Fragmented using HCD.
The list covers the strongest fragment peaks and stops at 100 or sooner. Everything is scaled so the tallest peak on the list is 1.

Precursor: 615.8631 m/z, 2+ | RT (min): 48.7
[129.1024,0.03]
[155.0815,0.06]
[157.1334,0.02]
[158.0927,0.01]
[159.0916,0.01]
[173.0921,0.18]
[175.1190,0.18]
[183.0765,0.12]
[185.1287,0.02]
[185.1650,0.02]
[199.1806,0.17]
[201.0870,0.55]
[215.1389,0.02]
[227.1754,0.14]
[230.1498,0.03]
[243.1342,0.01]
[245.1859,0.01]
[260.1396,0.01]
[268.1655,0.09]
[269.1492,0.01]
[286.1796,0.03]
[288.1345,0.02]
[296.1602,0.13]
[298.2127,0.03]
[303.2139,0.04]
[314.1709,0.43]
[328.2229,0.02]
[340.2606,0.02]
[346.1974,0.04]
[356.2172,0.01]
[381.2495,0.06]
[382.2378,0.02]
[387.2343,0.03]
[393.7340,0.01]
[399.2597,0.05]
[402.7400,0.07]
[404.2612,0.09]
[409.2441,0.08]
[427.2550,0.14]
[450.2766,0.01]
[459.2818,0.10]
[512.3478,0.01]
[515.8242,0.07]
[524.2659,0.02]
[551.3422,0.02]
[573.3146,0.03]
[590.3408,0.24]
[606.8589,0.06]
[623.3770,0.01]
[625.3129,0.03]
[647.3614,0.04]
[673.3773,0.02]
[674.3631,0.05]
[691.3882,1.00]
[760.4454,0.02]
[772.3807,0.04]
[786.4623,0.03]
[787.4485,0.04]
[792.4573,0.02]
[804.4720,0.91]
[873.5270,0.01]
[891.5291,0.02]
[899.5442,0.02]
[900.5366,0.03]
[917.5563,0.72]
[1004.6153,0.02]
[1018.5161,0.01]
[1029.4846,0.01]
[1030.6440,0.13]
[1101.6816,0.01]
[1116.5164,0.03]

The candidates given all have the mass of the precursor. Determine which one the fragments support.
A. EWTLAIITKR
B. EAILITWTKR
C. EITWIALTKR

B, i.e. EAILITWTKR. Matched b and y ions by option: 5 for A, 17 for B and 6 for C.

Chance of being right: 0.99
Ions assigned: 157.1334: internal AI-CO, 158.0927: y1-NH3, 159.0916: imm W, 173.0921: a2, 175.1190: y1, 183.0765: b2-H2O, 185.1287: internal AI, 199.1806: internal IL-CO, 201.0870: b2, 215.1389: internal IT, 227.1754: internal IL, 230.1498: internal TK, 260.1396: internal TW-CO, 286.1796: a3, 288.1345: internal TW, 296.1602: b3-H2O, 298.2127: internal AIL, 303.2139: y2, 314.1709: b3, 328.2229: internal LIT, 340.2606: internal ILI, 346.1974: y5 2+, 387.2343: y3-NH3, 393.7340: y6-H2O 2+, 399.2597: a4, 402.7400: y6 2+, 404.2612: y3, 409.2441: b4-H2O, 427.2550: b4, 450.2766: y7-H2O 2+, 459.2818: y7 2+, 515.8242: y8 2+, 551.3422: y9 2+, 573.3146: y4-NH3, 590.3408: y4, 606.8589: parent-H2O 2+, 623.3770: b6-H2O, 673.3773: y5-H2O, 674.3631: y5-NH3, 691.3882: y5, 786.4623: y6-H2O, 787.4485: y6-NH3, 804.4720: y6, 899.5442: y7-H2O, 900.5366: y7-NH3, 917.5563: y7, 1030.6440: y8, 1101.6816: y9